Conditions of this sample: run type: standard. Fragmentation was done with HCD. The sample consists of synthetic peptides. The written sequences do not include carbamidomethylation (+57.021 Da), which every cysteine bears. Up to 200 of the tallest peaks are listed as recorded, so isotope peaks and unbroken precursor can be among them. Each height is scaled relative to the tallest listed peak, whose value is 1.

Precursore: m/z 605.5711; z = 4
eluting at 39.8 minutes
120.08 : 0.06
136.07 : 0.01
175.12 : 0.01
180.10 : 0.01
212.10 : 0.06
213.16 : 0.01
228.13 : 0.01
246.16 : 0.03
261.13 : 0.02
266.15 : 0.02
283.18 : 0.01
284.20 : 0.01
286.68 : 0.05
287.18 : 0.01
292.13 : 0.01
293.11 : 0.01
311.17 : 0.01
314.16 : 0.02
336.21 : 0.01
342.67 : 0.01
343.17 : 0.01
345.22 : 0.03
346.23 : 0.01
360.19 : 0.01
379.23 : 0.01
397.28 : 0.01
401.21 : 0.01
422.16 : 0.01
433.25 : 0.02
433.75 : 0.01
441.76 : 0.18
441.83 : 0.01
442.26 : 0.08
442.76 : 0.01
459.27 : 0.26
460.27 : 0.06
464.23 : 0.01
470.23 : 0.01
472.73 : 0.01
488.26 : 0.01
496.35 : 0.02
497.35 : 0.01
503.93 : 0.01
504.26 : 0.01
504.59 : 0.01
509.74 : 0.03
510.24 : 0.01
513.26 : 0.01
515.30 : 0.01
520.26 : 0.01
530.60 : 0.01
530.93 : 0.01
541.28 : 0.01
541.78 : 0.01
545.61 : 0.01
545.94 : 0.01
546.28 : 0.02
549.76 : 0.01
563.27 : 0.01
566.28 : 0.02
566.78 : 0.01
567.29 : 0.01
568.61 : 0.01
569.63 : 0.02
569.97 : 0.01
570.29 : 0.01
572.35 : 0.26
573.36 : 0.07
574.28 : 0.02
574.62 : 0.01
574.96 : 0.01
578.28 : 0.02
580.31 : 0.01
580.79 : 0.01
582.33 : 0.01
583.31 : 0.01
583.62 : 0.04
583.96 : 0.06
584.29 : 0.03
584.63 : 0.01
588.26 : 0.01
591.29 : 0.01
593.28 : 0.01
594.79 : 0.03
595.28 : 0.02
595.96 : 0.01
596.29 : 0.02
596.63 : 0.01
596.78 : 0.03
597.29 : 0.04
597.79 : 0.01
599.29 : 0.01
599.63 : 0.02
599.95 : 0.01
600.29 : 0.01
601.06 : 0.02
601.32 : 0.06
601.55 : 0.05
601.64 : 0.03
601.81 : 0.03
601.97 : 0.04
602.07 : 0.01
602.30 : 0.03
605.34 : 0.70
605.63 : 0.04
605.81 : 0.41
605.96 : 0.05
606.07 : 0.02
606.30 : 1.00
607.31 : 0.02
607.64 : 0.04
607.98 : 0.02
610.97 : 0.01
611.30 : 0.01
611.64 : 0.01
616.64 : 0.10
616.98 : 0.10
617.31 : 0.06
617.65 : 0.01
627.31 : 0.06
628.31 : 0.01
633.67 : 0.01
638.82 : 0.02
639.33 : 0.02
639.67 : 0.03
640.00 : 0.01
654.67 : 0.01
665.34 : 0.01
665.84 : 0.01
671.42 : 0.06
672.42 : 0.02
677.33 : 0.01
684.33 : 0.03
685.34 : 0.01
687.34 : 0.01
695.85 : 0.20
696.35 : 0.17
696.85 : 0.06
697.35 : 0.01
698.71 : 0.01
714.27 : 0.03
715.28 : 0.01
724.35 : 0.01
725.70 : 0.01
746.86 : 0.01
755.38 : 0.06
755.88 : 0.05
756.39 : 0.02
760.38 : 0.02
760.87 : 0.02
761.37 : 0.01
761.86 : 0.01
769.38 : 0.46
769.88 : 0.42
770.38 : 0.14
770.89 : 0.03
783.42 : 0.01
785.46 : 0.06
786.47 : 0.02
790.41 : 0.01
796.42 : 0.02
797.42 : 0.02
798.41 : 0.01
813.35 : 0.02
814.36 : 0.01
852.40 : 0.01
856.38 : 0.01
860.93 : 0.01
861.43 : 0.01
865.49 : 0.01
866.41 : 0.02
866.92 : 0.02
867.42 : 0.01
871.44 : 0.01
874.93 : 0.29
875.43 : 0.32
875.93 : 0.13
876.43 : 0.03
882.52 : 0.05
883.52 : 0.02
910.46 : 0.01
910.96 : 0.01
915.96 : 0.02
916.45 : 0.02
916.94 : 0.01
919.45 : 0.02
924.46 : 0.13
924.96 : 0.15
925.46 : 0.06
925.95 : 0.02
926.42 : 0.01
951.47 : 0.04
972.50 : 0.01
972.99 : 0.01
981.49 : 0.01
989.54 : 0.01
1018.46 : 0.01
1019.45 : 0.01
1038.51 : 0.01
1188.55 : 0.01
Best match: FINHQIVHTGENFPNVLNVAR
How sure: high
Theoretical neutral mass: 2418.2557 Da | Precursor error: -0.2 ppm | Matched intensity: 54% | Bonds covered: 11 of 20 | Observed mass: 2418.255 Da
Annotation:
120.08  imm. F
175.12  y1
212.10  int(PN)
213.16  int(IV)
228.13  int(IN)
246.16  y2
286.68  y5^2
287.18  y5^2 13C
311.17  int(PNV)
336.21  y6^2
345.22  y3
346.23  y3 13C
433.25  y8-NH3^2
433.75  y8-NH3^2 13C
441.76  y8^2
442.26  y8^2 13C
442.76  y8^2 13C2
459.27  y4
460.27  y4 13C
515.30  y9^2
545.61  b14^3
545.94  b14^3 13C
572.35  y5
573.36  y5 13C
583.62  b15^3
583.96  b15^3 13C
584.29  b15^3 13C2
584.63  b15^3 13C3
601.06  p-H2O^4
601.32  p-NH3^4
616.64  b16^3
616.98  b16^3 13C
617.31  b16^3 13C2
617.65  b16^3 13C3
638.82  b11^2
639.33  b11^2 13C
671.42  y6
672.42  y6 13C
687.34  b12-NH3^2
695.85  b12^2
696.35  b12^2 13C
696.85  b12^2 13C2
697.35  b12^2 13C3
760.38  b13-H2O^2
760.87  b13-NH3^2
761.37  b13-NH3^2 13C
769.38  b13^2
769.88  b13^2 13C
770.38  b13^2 13C2
770.89  b13^2 13C3
785.46  y7
786.47  y7 13C
865.49  y8-NH3
866.41  b15-NH3^2
874.93  b15^2
875.43  b15^2 13C
875.93  b15^2 13C2
876.43  b15^2 13C3
882.52  y8
883.52  y8 13C
924.46  b16^2
924.96  b16^2 13C
925.46  b16^2 13C2
972.50  b8-NH3
989.54  b8